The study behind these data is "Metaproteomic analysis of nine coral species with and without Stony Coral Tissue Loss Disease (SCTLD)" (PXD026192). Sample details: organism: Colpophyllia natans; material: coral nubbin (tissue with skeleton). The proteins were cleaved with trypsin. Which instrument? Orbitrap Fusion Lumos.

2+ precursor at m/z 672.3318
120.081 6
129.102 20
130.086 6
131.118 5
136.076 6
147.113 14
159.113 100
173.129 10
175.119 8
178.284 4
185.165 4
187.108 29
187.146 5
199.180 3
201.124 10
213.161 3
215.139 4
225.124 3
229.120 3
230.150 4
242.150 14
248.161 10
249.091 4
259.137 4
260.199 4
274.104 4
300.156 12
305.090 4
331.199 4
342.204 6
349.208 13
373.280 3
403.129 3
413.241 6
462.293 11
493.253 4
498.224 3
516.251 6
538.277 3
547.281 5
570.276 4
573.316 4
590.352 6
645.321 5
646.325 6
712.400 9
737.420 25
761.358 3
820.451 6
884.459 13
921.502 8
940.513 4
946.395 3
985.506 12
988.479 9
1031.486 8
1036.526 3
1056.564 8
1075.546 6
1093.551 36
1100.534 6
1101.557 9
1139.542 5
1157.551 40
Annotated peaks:
* 159.113 = a2
* 1157.551 = y10
* 1093.551 = y10-CH4SO
* 187.108 = b2
* 737.420 = y6
* 129.102 = y1-H2O
* 147.113 = y1
* 242.150 = int. QL
* 884.459 = y7
* 349.208 = y3
* 985.506 = y8
* 462.293 = y4
* 248.161 = y2
* 921.502 = y8-CH4SO
* 120.081 = imm. F
* 590.352 = y5
* 1100.534 = y9
* 130.086 = y1-NH3
* 1139.542 = y10-H2O
* 187.146 = int. LT-CO
* 274.104 = int. GDT
* 249.091 = int. TM[Oxidation]
* 215.139 = int. LT
* 331.199 = y3-H2O
* 570.276 = y10-H2O^2+
* 230.150 = y2-H2O
* 493.253 = y8^2+
* 1036.526 = y9-CH4SO
Best match: SVGDTM[Oxidation]FQLTTK
Assignment confidence: 99%
Modifications: oxidation on M6 | Formula: C57H94N14O21S | Error: +3.9 ppm | Matched intensity: 68% | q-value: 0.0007 | Observed mass: 1342.649 Da | Stretches of unproven order: S1-V2